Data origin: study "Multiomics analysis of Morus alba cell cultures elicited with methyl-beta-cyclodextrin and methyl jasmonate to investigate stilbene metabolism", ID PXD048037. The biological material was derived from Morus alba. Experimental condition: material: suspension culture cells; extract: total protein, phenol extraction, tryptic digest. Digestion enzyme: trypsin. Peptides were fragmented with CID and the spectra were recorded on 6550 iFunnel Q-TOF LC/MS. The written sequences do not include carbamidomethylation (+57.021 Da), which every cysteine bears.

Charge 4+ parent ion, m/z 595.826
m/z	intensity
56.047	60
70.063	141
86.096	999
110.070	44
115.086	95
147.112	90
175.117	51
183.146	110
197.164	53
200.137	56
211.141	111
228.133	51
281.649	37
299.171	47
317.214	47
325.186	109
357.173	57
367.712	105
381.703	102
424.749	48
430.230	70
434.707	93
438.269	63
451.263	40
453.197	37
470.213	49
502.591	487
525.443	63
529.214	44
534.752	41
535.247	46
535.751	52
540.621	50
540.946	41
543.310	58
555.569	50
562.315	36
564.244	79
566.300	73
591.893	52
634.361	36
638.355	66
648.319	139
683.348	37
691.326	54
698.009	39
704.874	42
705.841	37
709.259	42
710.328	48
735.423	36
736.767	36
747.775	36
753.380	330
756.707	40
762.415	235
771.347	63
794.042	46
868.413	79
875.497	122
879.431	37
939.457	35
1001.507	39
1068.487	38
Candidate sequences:
  LSLHDPVLPLNIEAPSHDDAVK - 0.90
Mods: none | Elemental formula: C106H170N28O34 | Monoisotopic mass: 2379.2434 Da | Protein match: phosphoglucomutase (alpha-D-glucose-1,6-bisphosphate-dependent) (L484_001565, W9SPR1) | Position in protein: 568-589 | Observed mass: 2379.275 Da | Stretches of unproven order: L1-H4, P6-V7, P9-L10, N11-I12, P15-D19, A20-V21
Marked peaks: Imm-P = 70.063, Imm-L/I = 86.096, Imm-H = 110.070, y1 = 147.112, int. LN-CO = 200.137, int. LN = 228.133, y3 = 317.214, int. PLN = 325.186, y8²⁺ = 434.707, int. LPLN = 438.269, b4 = 451.263, y14³⁺ = 502.591, y10²⁺ = 534.752, b5 = 566.300, y12²⁺ = 648.319, y14²⁺ = 753.380, b7 = 762.415, y8 = 868.413, b8 = 875.497, y9 = 939.457, y10 = 1068.487